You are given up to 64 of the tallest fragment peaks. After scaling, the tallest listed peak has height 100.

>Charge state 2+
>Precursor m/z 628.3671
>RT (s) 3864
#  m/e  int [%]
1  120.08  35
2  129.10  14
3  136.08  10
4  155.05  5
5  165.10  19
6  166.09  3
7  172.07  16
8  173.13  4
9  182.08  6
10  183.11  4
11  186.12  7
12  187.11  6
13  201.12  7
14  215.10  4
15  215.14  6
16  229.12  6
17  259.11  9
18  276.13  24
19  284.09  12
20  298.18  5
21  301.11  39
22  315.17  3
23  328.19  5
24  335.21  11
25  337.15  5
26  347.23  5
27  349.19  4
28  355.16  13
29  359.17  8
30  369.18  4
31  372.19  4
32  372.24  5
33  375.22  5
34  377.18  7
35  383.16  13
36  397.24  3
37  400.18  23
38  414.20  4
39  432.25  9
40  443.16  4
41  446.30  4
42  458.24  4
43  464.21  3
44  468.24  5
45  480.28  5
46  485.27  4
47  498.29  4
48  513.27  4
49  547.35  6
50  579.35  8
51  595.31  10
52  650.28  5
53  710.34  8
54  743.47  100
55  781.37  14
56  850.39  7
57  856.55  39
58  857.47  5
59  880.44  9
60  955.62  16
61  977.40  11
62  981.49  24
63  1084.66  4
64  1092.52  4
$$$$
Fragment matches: 347.23: y3 +TVK | 446.30: y4 +V | 547.35: y5 +T | 743.47: y7 +PV | 372.24: y7(2+) | 856.55: y8 +I | 955.62: y9 +V | 1084.66: y10 +E | 172.07: b2 +GN | 301.11: b3 +E | 400.18: b4 +V | 513.27: b5 +I | 129.10: y1-H2O | 155.05: b2-NH3 | 284.09: b3-NH3 | 383.16: b4-NH3 | 372.19: a4 | 485.27: a5 | 173.13: int VT-CO | 183.11: int VT-H2O | 201.12: int VT | 229.12: int EV | 298.18: int PVT | 397.24: int PVTV | 498.29: int PVTVT
Best candidate: GNEVIPVTVTVK, near certain
Modifications: none; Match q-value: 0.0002; Taxon: Homo sapiens; Precursor neutral mass: 1254.720 Da

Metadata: The origin of the sample is Homo sapiens. Recorded for this sample: extract: HLA-I bound peptides (immunoprecipitation). There was no protease digestion in this experiment. Recorded with HCD fragmentation (instrument: Orbitrap Fusion Lumos).